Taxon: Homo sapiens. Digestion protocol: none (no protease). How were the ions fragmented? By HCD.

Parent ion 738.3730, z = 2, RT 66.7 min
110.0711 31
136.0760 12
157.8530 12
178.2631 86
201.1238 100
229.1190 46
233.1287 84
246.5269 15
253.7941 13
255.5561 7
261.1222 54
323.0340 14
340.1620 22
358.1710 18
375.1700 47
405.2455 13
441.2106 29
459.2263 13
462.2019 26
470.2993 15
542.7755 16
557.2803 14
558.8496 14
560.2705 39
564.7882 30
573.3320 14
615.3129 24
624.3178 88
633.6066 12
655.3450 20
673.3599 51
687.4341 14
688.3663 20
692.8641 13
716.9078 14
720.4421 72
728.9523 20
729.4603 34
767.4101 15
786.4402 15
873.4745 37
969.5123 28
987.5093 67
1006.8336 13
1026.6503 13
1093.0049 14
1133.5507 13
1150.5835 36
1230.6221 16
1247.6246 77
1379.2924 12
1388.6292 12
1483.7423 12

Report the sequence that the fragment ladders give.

The neutral mass of the precursor (m/z 738.3730, 2+) is 1474.731 Da.

y ladder, read from the C-terminal end, beginning with water plus a proton (19.018):
y 358.1710: +339.1532 = unidentified residues
y 459.2263: +101.0553 = T
y 560.2705: +101.0442 = T
y 673.3599: +113.0894 = L/I
y 786.4402: +113.0803 = L/I
y 873.4745: +87.0343 = S
y 987.5093: +114.0348 = N
y 1150.5835: +163.0742 = Y
y 1247.6246: +97.0411 = P
From the final y ion to the full peptide (MH+): 228.11 = possibly D + L/I, or E + V (order not shown)

Sequence with mass gaps: [gap 228.11]PYNSLLTT[gap 339.1532]. Mass does not tell L from I, so L stands for either.

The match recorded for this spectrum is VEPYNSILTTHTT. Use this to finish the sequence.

VE accounts for the 228.11 gap (calc. 228.111).
HTT accounts for the 339.1532 gap (calc. 339.154).
Whole peptide: calculated 1474.730 Da, measured 1474.731.

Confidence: very strong, 99%
Annotation: a2 at 201.1238, y11^2 at 624.3178, PY-CO internal at 233.1287, y11 at 1247.6246, y9 at 987.5093, PY internal at 261.1222, y6 at 673.3599, PYN internal at 375.1700, b2 at 229.1190, y5 at 560.2705, y8 at 873.4745, y10 at 1150.5835, imm(H) at 110.0711, y4-H2O at 441.2106, y9-H2O at 969.5123, PYNS internal at 462.2019, y11-H2O^2 at 615.3129, y3-H2O at 340.1620, y6-H2O at 655.3450, PYNSIL internal at 688.3663, y3 at 358.1710, y11-NH3 at 1230.6221, y7 at 786.4402, y4 at 459.2263, y10-NH3 at 1133.5507, imm(Y) at 136.0760